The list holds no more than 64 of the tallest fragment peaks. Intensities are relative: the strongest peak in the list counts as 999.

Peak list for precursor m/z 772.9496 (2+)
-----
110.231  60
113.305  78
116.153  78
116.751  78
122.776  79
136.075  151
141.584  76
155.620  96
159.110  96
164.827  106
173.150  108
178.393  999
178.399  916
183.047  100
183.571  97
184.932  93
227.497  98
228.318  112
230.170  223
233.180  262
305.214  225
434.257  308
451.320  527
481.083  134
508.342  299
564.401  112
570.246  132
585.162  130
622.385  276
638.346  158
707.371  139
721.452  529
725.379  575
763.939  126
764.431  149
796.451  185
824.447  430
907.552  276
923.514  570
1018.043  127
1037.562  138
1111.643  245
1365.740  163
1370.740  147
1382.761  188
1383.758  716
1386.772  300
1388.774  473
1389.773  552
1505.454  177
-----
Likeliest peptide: [TMTpro]-EGFSVVNGK[TMTpro]
Conf.: confident
Mods: a TMTpro tag on the N-terminus and a TMTpro tag on K9; Intensity explained: 42%; Cleavages seen: 7 of 8; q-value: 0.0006; From protein: Uncharacterized protein YHR127W (YHR127W, P38833); Species: Saccharomyces cerevisiae; Precursor neutral mass: 1543.885 Da
Marked peaks:
-----
110.231  60 = ?
113.305  78 = ?
116.153  78 = ?
116.751  78 = ?
122.776  79 = ?
136.075  151 = ?
141.584  76 = ?
155.620  96 = ?
159.110  96 = ?
164.827  106 = ?
173.150  108 = ?
178.393  999 = ?
178.399  916 = ?
183.047  100 = ?
183.571  97 = ?
184.932  93 = ?
227.497  98 = ?
228.318  112 = ?
230.170  223 = ?
233.180  262 = ?
305.214  225 = whole tag
434.257  308 = b1
451.320  527 = y1
481.083  134 = ?
508.342  299 = y2
564.401  112 = ?
570.246  132 = ?
585.162  130 = ?
622.385  276 = y3
638.346  158 = b3
707.371  139 = b4-18
721.452  529 = y4
725.379  575 = b4
763.939  126 = parent-18^2
764.431  149 = parent-17^2
796.451  185 = a5
824.447  430 = b5
907.552  276 = y6
923.514  570 = b6
1018.043  127 = ?
1037.562  138 = b7
1111.643  245 = y8
1365.740  163 = ?
1370.740  147 = ?
1382.761  188 = ?
1383.758  716 = ?
1386.772  300 = ?
1388.774  473 = ?
1389.773  552 = ?
1505.454  177 = ?
-----

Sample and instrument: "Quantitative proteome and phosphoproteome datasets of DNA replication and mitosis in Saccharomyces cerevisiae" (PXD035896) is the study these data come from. The analysed material came from Saccharomyces cerevisiae. Sample details: strain: W303; material: cells; genotype: wild type; medium: YEPD (yeast extract, peptone, glucose); method: TMT isobaric labelling. Protease: trypsin. Fragmentation type: HCD.